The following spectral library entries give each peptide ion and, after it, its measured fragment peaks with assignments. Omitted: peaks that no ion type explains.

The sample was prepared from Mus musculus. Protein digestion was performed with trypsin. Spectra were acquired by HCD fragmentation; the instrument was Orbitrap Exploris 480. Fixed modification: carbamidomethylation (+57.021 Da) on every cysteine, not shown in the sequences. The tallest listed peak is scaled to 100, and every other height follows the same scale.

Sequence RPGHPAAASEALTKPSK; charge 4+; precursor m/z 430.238
224.623	11	b4++
280.672	9	y5++
308.668	21	b6++
331.199	39	y3
337.214	13	y6++
344.187	17	b7++
372.732	18	y7++
379.705	18	b8++
414.217	19	b9-H2O++
420.242	11	a4
423.220	19	b9++
424.237	100	y13+++
425.735	30	precursor-H2O++++
425.987	26	precursor-H2O++++ isotope
448.240	85	b4
459.292	11	y4
478.737	31	b10-H2O++
480.767	7	y9++
487.743	62	b10++
516.286	7	y10++
523.261	67	b11++
551.807	25	y11++
560.338	58	y5
587.328	11	y12++
587.831	11	y12++ isotope
635.849	8	y13++
673.423	24	y6
744.460	11	y7
Match probability: 99%

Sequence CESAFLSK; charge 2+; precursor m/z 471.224
120.080	4	immonium F
129.102	11	y1-H2O
130.087	5	y1-NH3
133.043	30	a1
147.113	14	y1
216.135	5	y2-H2O
234.145	36	y2
262.086	42	a2
272.068	3	b2-H2O
290.081	31	b2
306.145	8	internal SAF
347.229	16	y3
359.101	3	b3-H2O
377.114	8	b3
419.227	4	internal SAFL
430.139	5	b4-H2O
448.147	4	b4
462.219	44	precursor-H2O++
494.298	21	y4
565.334	16	y5
595.214	4	b5
652.367	100	y6
763.396	7	y7-H2O
781.409	19	y7
Match probability: 99%

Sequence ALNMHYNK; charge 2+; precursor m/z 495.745
110.071	8	immonium H
129.102	24	y1-H2O
130.086	7	y1-NH3
147.113	16	y1
157.133	100	a2
185.128	33	b2
200.139	7	internal LN-CO
228.133	5	internal LN
261.156	12	y2
299.171	14	b3
383.148	8	internal NMH
395.168	4	y6-NH3++
403.683	30	y6++
424.218	17	y3
451.712	5	y7-NH3++
460.226	29	y7++
486.736	5	precursor-H2O++
487.230	12	precursor-NH3++
539.272	5	a5
546.212	8	internal NMHY
561.276	25	y4
567.270	7	b5
692.318	23	y5
730.329	6	b6
789.333	17	y6-NH3
806.360	86	y6
844.380	7	b7
919.441	5	y7
Match probability: 99%

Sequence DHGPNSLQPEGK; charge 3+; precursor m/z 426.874
147.113	5	y1
204.134	32	y2
215.619	19	y4++
227.103	6	internal PE
253.093	9	b2
270.643	8	y5-H2O++
295.619	11	b6-H2O++
296.113	13	b6-NH3++
304.626	13	b6++
310.113	6	b3
315.167	7	y3-H2O
333.177	8	y3
352.161	6	b7-H2O++
352.656	7	b7-NH3++
430.230	100	y4
521.210	12	b5
540.278	27	y5-H2O
541.264	61	y5-NH3
558.289	23	y5
590.232	44	b6-H2O
608.243	73	b6
703.317	20	b7-H2O
721.327	19	b7
Match probability: 99%